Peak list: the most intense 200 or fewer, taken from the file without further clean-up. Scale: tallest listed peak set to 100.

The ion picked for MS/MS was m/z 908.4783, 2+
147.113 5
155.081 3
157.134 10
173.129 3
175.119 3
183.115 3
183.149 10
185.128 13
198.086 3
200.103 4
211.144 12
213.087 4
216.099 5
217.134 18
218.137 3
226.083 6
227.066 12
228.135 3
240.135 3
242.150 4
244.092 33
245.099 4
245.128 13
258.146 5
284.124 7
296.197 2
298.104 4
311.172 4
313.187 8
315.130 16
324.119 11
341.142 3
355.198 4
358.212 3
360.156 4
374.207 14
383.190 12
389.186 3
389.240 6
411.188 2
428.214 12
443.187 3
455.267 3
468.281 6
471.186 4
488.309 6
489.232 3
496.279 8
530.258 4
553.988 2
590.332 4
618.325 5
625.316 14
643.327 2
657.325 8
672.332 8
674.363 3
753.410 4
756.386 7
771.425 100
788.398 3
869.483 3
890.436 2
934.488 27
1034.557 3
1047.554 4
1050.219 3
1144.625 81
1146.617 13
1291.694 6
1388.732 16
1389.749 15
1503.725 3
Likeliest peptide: LAQDPFPLYPGEVLEK
Assignment confidence: 0.99
Monoisotopic mass: 1814.9455 Da; Backbone bonds with an ion: 11 of 15; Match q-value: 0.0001; Protein's organism: Homo sapiens; Residues whose order the peaks leave open: L1-A2, P7-L8, G11-E12, L14-E15
Fragment matches: 147.11 is y1 | 155.08 is internal PG | 157.13 is a2 | 183.15 is internal PL-CO | 185.13 is b2 | 200.10 is internal AQ | 211.14 is internal PL | 213.09 is internal DP | 216.10 is internal QD-CO | 217.13 is internal PF-CO | 218.14 is internal PF-CO 13C | 244.09 is internal QD | 245.10 is internal QD 13C | 245.13 is internal PF | 258.15 is y2-H2O | 284.12 is internal PGE | 313.19 is b3 | 315.13 is internal AQD | 358.21 is internal FPL | 360.16 is internal DPF | 374.21 is internal PLY | 383.19 is internal PGEV | 389.24 is y3 | 411.19 is b4-NH3 | 428.21 is b4 | 455.27 is internal PFPL | 488.31 is y4 | 496.28 is internal PGEVL | 618.33 is internal PFPLY | 625.32 is internal PGEVLE | 657.33 is internal PLYPGE | 672.33 is b6 | 674.36 is y6 | 753.41 is y7-H2O | 771.43 is y7 | 934.49 is y8 | 1144.63 is y10 | 1291.69 is y11 | 1388.73 is y12

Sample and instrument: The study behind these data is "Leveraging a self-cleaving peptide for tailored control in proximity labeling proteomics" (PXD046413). The sample derives from Homo sapiens. The sample was digested using trypsin. The peptides were measured on Q Exactive HF. Peaks come from MaxQuant's processed lists, in which most multiply charged fragments are given as 1+.